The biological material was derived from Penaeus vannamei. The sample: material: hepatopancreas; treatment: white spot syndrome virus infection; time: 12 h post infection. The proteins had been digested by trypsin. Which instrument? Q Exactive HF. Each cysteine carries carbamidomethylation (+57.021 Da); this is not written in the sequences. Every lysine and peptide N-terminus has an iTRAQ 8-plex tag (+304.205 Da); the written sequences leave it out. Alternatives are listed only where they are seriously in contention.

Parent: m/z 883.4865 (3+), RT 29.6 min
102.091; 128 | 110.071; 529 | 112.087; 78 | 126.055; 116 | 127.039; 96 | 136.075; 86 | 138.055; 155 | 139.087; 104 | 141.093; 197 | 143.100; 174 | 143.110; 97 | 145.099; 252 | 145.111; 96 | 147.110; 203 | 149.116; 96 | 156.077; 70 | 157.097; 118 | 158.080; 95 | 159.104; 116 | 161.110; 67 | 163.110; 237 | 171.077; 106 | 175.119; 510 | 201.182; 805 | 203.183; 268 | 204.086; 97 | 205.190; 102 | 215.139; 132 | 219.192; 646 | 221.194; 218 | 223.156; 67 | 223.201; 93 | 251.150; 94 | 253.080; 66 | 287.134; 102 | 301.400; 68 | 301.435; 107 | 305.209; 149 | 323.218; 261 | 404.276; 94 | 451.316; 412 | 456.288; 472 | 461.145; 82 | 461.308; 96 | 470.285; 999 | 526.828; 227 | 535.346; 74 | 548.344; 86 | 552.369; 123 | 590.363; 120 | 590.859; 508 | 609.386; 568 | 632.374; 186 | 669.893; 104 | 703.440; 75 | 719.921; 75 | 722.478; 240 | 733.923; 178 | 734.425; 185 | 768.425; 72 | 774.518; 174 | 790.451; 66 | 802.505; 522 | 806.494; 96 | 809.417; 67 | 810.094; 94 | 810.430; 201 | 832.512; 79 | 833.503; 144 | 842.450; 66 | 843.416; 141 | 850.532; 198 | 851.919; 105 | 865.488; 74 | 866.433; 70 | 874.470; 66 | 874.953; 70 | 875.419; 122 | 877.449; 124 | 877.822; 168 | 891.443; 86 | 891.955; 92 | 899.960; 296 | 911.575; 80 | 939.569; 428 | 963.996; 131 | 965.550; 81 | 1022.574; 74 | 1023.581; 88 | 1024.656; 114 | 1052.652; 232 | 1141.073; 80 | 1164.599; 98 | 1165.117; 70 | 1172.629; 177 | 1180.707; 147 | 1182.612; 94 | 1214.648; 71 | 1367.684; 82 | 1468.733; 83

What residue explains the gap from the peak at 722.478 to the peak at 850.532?
The gap equals 128.054 and corresponds to glutamine (Q), which has a residue mass of 128.059.

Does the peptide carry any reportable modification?
Yes. Modification entry: deamidation on N13.

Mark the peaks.
470.285 b5++, 609.386 y3, 110.071 H immonium, 802.505 b4, 590.859 b7++, 939.569 b5, 451.316 y1, 899.960 b13++, 722.478 y4, 1052.652 b6, 526.828 b6++, 850.532 y5, 632.374 b8-H2O++, 734.425 b10++ isotope, 733.923 b10++, 774.518 a4, 877.822 parent-NH3+++, 1180.707 b7, 833.503 y5-NH3, 963.996 b14++, 552.369 y2, 590.363 b2, 1024.656 a6, 669.893 b9++, 287.134 QTG internal, 1164.599 y8-H2O, 461.308 b1, 1182.612 y8, 251.150 HI internal, 1023.581 y7 isotope, 891.443 b13-NH3++, 1468.733 y11, 1367.684 y10, 461.145 QCGN[Deamidated] internal, 965.550 y6, 911.575 a5, 832.512 y5-H2O, 112.087 R-NH3 immonium, 703.440 b3, 535.346 y2-NH3, 1022.574 y7, 223.156 HI-CO internal, 842.450 b12++

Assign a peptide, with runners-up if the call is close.
1) REIVHIQTGQCGN[Deamidated]QIGTK: 0.99

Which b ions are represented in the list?
b1, b2, b3, b4, b5, b6, b7, b9, b10, b12, b13 and b14.

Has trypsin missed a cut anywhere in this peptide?
Yes, 1; the enzyme did not cut after R1.

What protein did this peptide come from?
Tubulin beta chain (C7M84_018077, A0A423SID4), residues 2 to 19; the same sequence is also encoded elsewhere (other genes: 2).

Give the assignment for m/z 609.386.
The ion at m/z 609.386 is y3, corresponding to the last 3 residues (GTK), charge 1+.